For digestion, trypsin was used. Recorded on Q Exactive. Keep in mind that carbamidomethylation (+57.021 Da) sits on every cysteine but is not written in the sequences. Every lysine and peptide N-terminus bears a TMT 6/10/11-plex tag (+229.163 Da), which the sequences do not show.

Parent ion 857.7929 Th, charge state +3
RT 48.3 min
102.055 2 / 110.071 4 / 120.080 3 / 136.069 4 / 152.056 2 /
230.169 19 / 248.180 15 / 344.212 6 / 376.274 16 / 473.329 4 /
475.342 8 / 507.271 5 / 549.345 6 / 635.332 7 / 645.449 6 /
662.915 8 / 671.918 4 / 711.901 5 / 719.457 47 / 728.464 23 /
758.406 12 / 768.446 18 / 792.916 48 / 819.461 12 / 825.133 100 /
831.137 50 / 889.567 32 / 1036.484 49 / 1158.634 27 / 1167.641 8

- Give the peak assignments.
  m/z 825.133: p-H3PO4(3+)
m/z 1036.484: b7
m/z 792.916: b12-H3PO4(2+)
m/z 719.457: y11-H3PO4(2+)
m/z 889.567: y6
m/z 230.169: intact tag
m/z 768.446: y11(2+)
m/z 376.274: y1
m/z 758.406: b11(2+)
m/z 475.342: y2
m/z 662.915: y10-H3PO4(2+)
m/z 635.332: b3
m/z 344.212: b1
m/z 645.449: y4
m/z 711.901: y10(2+)
m/z 507.271: b2
m/z 120.080: F immonium

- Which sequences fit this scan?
  NYQSQADIPIRS[+79.9663]PFGIVK - 0.99

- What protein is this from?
  Zinc finger protein 638 (ZNF638, Q14966), residues 372 to 389.

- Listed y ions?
  y1, y2, y4, y6, y10 and y11.

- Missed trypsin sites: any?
  1 missed, following R11.